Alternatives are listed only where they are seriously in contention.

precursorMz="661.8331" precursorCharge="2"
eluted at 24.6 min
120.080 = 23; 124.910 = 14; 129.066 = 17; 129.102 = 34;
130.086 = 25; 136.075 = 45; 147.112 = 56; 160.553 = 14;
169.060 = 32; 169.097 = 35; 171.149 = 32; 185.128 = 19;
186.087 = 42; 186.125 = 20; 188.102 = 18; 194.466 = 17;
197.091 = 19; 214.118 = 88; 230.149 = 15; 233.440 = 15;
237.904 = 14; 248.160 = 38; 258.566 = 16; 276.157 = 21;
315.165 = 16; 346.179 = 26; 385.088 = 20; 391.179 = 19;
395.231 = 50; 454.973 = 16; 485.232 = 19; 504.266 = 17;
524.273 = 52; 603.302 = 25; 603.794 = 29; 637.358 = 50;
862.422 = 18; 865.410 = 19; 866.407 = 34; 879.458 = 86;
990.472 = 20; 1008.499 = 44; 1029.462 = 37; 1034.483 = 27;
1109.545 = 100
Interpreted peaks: 120.08 is imm F | 129.10 is y1-H2O | 130.09 is y1-NH3 | 147.11 is y1 | 186.13 is a2 | 197.09 is b2-NH3 | 214.12 is b2 | 230.15 is y2-H2O | 248.16 is y2 | 315.17 is b3 | 395.23 is y3 | 485.23 is internal ENQI | 524.27 is y4 | 603.30 is y10-H2O++ | 603.79 is y10-NH3++ | 637.36 is y5 | 862.42 is y7-NH3 | 879.46 is y7 | 990.47 is y8-H2O | 1008.50 is y8 | 1109.55 is y9
ID: VNTENQIEFTK (0.99)
Modifications: none; Theoretical neutral mass: 1321.6514 Da; Precursor mass error: +0.2 ppm; Explained intensity: 59%; Cleavages seen: 8 of 10; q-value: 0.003; Precursor neutral mass: 1321.652 Da; Residues the ladder does not order: V1-N2, N5-Q6

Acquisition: The digest was prepared with trypsin. Instrument: Q Exactive HF, HCD.